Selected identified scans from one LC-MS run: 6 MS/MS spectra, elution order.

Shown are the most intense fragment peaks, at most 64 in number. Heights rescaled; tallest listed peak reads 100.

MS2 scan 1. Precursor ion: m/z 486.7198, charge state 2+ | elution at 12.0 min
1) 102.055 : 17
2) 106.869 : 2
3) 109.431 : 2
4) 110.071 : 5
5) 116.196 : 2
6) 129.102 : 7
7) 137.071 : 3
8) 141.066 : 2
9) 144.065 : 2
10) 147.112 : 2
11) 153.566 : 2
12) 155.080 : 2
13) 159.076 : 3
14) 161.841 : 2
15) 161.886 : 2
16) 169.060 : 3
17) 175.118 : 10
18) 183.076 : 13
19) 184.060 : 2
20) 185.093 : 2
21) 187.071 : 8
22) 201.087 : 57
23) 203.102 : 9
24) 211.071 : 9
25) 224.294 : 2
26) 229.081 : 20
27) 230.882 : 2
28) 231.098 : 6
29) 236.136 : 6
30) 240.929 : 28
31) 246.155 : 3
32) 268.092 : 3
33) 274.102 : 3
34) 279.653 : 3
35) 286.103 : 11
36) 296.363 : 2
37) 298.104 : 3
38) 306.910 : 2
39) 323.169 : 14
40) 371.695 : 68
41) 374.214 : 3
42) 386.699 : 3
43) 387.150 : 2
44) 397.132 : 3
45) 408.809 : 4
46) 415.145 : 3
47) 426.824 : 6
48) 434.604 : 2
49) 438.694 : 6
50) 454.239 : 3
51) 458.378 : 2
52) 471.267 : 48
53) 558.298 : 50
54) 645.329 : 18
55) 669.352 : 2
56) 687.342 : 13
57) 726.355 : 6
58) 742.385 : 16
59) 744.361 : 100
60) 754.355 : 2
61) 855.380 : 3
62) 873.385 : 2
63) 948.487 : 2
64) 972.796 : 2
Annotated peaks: 175.118 (y1 +R), 246.155 (y2 +A), 374.214 (y3 +Q), 471.267 (y4 +P), 236.136 (y4^2), 558.298 (y5 +S), 279.653 (y5^2), 687.342 (y6 +E), 744.361 (y7 +G), 229.081 (b2 +(+42.01)-GE), 286.103 (b3 +G), 415.145 (b4 +E), 454.239 (y4-17), 726.355 (y7-18), 211.071 (b2-18), 268.092 (b3-18), 397.132 (b4-18), 201.087 (a2), 387.150 (a4), 159.076 (int. EG-28), 169.060 (int. EG-18), 185.093 (int. SP), 187.071 (int. EG), 274.102 (int. GES), 102.055 (imm E)
Leading candidate: (+42.01)-GEGESPQAR [90%]
Elemental formula: C38H61N13O17
Precursor neutral mass: 971.425 Da
Order not shown by the fragments: G1-E2

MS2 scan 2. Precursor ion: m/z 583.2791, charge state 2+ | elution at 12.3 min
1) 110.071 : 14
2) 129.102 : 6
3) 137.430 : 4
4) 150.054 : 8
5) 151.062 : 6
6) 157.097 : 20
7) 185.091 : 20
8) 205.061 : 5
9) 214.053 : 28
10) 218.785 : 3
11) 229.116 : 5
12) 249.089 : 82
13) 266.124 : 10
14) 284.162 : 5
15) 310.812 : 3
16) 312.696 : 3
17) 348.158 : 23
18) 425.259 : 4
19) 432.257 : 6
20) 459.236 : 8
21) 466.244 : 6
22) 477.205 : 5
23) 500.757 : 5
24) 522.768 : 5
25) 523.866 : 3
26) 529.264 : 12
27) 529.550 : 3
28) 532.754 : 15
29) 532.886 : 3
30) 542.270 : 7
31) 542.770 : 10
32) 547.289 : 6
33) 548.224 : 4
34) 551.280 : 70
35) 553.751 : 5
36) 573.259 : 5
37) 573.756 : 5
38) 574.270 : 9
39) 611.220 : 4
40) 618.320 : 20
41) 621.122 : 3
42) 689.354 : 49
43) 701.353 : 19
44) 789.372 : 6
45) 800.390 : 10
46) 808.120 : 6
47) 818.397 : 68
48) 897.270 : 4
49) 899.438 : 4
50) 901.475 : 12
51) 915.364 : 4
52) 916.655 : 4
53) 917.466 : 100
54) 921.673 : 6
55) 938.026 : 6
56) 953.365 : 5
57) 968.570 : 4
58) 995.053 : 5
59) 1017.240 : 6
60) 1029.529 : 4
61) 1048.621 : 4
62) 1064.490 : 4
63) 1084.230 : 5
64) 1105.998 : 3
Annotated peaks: 432.257 (y3 +REK), 618.320 (y5 +AD), 689.354 (y6 +A), 818.397 (y7 +E), 917.466 (y8 +V), 459.236 (y8^2), 1064.490 (y9 +M(+15.99)), 532.754 (y9^2), 249.089 (b2 +TM(+15.99)), 348.158 (b3 +V), 477.205 (b4 +E), 129.102 (y1-18), 800.390 (y7-18), 500.757 (y9-64^2), 185.091 (b2-64), 551.280 (p-64^2), 574.270 (p-18^2), 229.116 (int. VE)
Leading candidate: TM(+15.99)VEAADREK [99%]
Elemental formula: C46H80N14O19S
Precursor neutral mass: 1164.544 Da
Order not shown by the fragments: A6-D7, R8-K10

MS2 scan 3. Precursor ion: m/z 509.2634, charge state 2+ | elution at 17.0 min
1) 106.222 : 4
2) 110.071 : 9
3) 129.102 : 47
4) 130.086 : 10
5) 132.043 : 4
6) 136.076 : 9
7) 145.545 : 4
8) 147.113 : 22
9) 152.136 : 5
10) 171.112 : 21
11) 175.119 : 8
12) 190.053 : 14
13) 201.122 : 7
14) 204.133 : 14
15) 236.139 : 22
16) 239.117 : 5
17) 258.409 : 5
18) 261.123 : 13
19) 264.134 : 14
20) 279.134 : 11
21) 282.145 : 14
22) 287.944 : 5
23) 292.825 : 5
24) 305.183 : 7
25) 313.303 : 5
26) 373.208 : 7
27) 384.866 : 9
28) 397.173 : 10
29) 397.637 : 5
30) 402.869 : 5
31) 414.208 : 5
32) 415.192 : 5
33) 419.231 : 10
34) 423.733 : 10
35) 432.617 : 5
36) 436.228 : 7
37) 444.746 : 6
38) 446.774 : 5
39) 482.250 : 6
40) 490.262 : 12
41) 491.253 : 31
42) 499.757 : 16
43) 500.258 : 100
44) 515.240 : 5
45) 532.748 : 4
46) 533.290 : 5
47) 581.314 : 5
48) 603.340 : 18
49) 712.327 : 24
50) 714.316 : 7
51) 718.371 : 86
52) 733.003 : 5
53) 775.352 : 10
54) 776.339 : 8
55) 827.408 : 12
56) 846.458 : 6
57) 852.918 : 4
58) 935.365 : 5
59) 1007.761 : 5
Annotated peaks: 147.113 (y1 +K), 204.133 (y2 +G), 305.183 (y3 +T), 419.231 (y4 +N), 490.262 (y5 +A), 603.340 (y6 +L), 718.371 (y7 +D), 846.458 (y8 +K), 423.733 (y8^2), 129.102 (y1-18), 130.086 (y1-17), 282.145 (b2-18), 397.173 (b3-18), 500.258 (p-18^2)
Leading candidate: (+42.01)-EKDLANTGK [99%]
Elemental formula: C42H72N12O17
Precursor neutral mass: 1016.512 Da
Order not shown by the fragments: none

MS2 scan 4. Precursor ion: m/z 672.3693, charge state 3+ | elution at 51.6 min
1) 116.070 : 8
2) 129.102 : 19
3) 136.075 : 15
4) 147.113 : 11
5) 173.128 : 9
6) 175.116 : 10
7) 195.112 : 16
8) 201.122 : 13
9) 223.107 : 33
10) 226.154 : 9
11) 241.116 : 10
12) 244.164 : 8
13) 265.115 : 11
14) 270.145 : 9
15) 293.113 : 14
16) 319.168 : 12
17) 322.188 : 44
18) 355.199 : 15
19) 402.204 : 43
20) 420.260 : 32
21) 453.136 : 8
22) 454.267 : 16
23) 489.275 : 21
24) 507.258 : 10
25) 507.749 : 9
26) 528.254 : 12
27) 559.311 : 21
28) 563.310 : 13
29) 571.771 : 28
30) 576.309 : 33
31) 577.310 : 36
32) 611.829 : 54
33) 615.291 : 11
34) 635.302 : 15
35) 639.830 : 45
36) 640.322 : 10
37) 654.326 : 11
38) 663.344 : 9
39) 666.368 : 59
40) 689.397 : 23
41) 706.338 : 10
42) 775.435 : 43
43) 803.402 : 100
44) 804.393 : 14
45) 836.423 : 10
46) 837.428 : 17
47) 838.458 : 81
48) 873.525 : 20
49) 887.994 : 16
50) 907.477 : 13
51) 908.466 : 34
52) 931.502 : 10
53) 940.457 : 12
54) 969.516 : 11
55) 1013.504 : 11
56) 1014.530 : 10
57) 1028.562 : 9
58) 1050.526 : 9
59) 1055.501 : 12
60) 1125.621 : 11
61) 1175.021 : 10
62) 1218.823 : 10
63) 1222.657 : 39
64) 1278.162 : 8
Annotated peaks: 175.116 (y1 +R), 322.188 (y2 +F), 635.302 (y5 +TPD), 803.402 (y7 +PA), 402.204 (y7^2), 931.502 (y8 +K), 1028.562 (y9 +P), 1125.621 (y10 +P), 563.310 (y10^2), 1222.657 (y11 +P), 611.829 (y11^2), 838.458 (y15^2), 559.311 (y15^3), 887.994 (y16^2 +V), 241.116 (b2 +(+42.01)-TP), 223.107 (b2-18), 775.435 (b7-18), 116.070 (a1), 666.368 (p-18^3), 195.112 (int. PP), 226.154 (int. PK), 270.145 (int. PAT), 355.199 (int. PEK), 420.260 (int. PPPK), 454.267 (int. VPEK)
Leading candidate: (+42.01)-TPVPEKVPPPKPATPDFR [99%]
Elemental formula: C94H147N23O26
Precursor neutral mass: 2014.086 Da
Order not shown by the fragments: T1-P2, P4-V7, P12-A13, T14-D16

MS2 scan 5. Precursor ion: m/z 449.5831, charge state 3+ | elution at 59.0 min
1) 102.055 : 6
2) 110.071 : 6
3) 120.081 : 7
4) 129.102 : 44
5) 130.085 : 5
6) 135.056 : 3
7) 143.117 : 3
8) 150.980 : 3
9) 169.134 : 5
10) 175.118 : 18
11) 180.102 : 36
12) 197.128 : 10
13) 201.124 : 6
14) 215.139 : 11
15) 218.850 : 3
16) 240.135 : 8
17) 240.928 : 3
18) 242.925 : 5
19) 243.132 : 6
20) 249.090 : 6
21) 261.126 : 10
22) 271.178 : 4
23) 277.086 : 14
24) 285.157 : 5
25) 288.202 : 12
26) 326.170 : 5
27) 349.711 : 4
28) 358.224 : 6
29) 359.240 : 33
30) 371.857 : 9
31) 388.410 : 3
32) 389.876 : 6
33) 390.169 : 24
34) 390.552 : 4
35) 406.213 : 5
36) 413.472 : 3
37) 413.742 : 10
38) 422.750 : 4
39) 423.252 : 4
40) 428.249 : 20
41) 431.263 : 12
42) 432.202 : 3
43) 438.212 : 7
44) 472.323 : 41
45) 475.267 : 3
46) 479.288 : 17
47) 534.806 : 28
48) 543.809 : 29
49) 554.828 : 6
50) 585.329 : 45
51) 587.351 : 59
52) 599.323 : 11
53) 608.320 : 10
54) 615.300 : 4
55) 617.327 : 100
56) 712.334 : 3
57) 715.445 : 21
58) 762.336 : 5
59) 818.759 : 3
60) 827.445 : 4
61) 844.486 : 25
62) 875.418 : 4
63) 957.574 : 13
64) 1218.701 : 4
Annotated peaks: 175.118 (y1 +R), 288.202 (y2 +L), 359.240 (y3 +A), 472.323 (y4 +L), 587.351 (y5 +D), 715.445 (y6 +K), 358.224 (y6^2), 844.486 (y7 +E), 422.750 (y7^2), 957.574 (y8 +L), 479.288 (y8^2), 543.809 (y9^2 +E), 617.327 (y10^2 +M(+15.99)), 261.126 (b2 +IM(+15.99)), 390.169 (b3 +E), 875.418 (b7), 438.212 (b7^2), 271.178 (y2-17), 349.711 (y6-17^2), 413.742 (y7-18^2), 534.806 (y9-18^2), 585.329 (y10-64^2), 608.320 (y10-18^2), 197.128 (b2-64), 326.170 (b3-64), 428.249 (p-64^3), 215.139 (int. EL-28), 243.132 (int. EL), 249.090 (int. M(+15.99)E-28), 277.086 (int. M(+15.99)E), 102.055 (imm E), 423.252 (y7^2 iso1)
Leading candidate: IM(+15.99)ELEKDLALR [99%]
Elemental formula: C58H103N15O19S
Precursor neutral mass: 1345.727 Da
Order not shown by the fragments: none

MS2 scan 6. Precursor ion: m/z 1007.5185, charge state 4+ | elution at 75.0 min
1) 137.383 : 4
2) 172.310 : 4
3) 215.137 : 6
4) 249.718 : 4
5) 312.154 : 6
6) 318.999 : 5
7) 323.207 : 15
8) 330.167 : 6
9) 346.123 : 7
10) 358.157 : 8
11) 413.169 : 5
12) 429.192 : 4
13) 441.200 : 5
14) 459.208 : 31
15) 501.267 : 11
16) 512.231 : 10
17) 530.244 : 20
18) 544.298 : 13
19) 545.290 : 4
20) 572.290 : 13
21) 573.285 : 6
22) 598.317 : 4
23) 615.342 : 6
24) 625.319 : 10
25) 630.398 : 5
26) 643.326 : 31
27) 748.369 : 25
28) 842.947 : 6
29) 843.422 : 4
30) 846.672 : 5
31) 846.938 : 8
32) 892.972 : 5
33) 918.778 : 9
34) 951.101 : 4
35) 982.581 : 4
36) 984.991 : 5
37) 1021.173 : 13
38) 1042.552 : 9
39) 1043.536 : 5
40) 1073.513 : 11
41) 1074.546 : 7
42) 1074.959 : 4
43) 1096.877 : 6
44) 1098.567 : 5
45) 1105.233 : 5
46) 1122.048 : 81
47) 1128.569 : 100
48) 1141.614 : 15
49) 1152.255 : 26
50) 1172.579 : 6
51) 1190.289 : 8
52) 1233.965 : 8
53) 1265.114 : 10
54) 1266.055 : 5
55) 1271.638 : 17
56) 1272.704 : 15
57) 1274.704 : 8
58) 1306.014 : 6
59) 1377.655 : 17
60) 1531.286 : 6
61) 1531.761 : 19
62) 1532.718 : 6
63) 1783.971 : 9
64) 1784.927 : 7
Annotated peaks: 501.267 (y4), 1073.513 (y18^2), 1122.048 (y19^2 +P), 748.369 (y19^3), 843.422 (y22^3 +GEV), 1377.655 (y24^2 +PE), 918.778 (y24^3), 1531.286 (y27^2 +PPL), 1021.173 (y27^3), 1128.569 (y30^3 +PPK), 1152.255 (y31^3 +A), 215.137 (b2 +LT), 330.167 (b3 +D), 459.208 (b4 +E), 572.290 (b5 +L), 643.326 (b6 +A), 1272.704 (b12), 842.947 (b16^2), 1783.971 (b17 +V), 312.154 (b3-18), 441.200 (b4-18), 625.319 (b6-18), 1141.614 (b11-18), 544.298 (a5), 323.207 (int. PPK), 346.123 (int. TDE), 358.157 (int. DEL), 512.231 (int. PEGEV), 630.398 (int. PPKPPL)
Leading candidate: LTDELAPPKPPLPEGEVPPPRPPPPEEKDEEFPEQK selected as M+1 [90%]
Elemental formula: C183H281N43O59
Precursor neutral mass: 4026.045 Da (M+1 peak)
Order not shown by the fragments: L1-T2, P7-K9, P10-L12, P13-E14, G15-E16, P19-F32, P33-K36

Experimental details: Sample: Homo sapiens. The study builds a mass spectrometry based draft of the human proteome from many human tissues, body fluids and cell lines, with the aim of detecting as many proteins as possible, including 'missing proteins'. These runs appear to be the adopted collection in which each sample was split into about 24 fractions, each measured separately. Enzyme used for proteolysis: trypsin. For these spectra the fragmentation method was HCD.